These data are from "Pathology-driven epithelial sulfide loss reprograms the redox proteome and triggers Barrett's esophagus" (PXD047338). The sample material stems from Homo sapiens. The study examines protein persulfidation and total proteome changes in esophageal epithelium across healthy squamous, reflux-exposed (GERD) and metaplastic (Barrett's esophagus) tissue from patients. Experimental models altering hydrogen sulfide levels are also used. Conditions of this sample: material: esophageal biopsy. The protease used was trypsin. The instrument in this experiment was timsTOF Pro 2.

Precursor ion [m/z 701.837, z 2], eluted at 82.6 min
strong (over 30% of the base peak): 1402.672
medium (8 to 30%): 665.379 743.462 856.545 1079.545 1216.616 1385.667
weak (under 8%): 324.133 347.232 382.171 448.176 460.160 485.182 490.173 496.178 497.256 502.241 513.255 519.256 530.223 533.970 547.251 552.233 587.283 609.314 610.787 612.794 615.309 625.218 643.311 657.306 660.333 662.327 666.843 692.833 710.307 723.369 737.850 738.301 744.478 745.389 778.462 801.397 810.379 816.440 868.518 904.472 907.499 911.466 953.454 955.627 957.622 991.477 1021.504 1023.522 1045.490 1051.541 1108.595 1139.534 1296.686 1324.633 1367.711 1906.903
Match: ADHGDELPFVFR
Match confidence: good
Monoisotopic mass: 1401.6677 Da
Protein: Cocaine esterase (CES2, O00748)
Location: 455-466
Organism: Homo sapiens
Measured neutral mass: 1401.659 Da
Peak annotations:
y5 665.379
y6 778.462
y7 907.499
y9 1079.545
y10 1216.616
b3 324.133
b5 496.178
b6 625.218
b7 738.301
y11-18^2 657.306
a7 710.307
precursor-18^2 692.833
precursor 1402.672
Likely also present: FGNEVIPVTVTVK, 2+, precursor 701.90. Ions: b5 547.251, b6 660.333, y7 743.462, y8 856.545